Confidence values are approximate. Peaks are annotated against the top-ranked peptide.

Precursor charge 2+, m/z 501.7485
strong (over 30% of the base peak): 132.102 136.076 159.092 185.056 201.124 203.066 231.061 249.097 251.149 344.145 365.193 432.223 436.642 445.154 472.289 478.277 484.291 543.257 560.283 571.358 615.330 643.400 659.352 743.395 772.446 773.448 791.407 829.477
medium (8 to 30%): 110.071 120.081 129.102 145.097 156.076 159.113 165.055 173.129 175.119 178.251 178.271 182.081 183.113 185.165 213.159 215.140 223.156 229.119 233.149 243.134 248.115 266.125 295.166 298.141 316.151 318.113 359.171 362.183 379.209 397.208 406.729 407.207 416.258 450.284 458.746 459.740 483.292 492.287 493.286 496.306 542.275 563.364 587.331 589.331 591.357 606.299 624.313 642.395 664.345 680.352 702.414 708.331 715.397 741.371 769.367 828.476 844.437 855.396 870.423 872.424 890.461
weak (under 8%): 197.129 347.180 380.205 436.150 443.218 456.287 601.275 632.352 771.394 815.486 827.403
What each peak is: 110.071 -> imm(H), 136.076 -> imm(Y), 182.081 -> y1, 203.066 -> a2, 231.061 -> b2, 295.166 -> y2, 316.151 -> a3, 344.145 -> b3, 365.193 -> internal-VQH, 379.209 -> internal-QHI, 432.223 -> y3, 443.218 -> b4, 478.277 -> internal-IVQH, 542.275 -> y4-18, 543.257 -> y4-17, 560.283 -> y4, 659.352 -> y5, 708.331 -> b6
Possible sequences:
1) DDIVQHIY [0.99]
Theoretical neutral mass: 1001.4818 Da
Error: +0.6 ppm
Matched intensity: 32%
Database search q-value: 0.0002
Species: Homo sapiens
Neutral mass: 1001.482 Da
Stretches of unproven order: none
Further peaks fit a co-eluting peptide: ATWAVPTVR [z=2] - 175.119 -> y1, 359.171 -> b3, 472.289 -> y4, 571.358 -> y5, 642.395 -> y6, 828.476 -> y7

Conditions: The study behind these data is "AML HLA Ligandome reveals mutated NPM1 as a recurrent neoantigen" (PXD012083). The origin of the sample is Homo sapiens. Cell lysis, HLA class I capture with W6/32 or HLA-DR capture with L243 on Protein A Sepharose, acetic acid elution, MWCO filtration, C18 StageTip desalting; nanoLC-MS/MS on in-house C18 columns, Orbitrap Elite (patients) or Fusion Lumos (cell lines). Sample details: clinical group: acute myeloid leukemia; extract: HLA-bound peptides (immunoprecipitation). No digest: the peptides were measured without adding a protease. Fragmentation was done with HCD.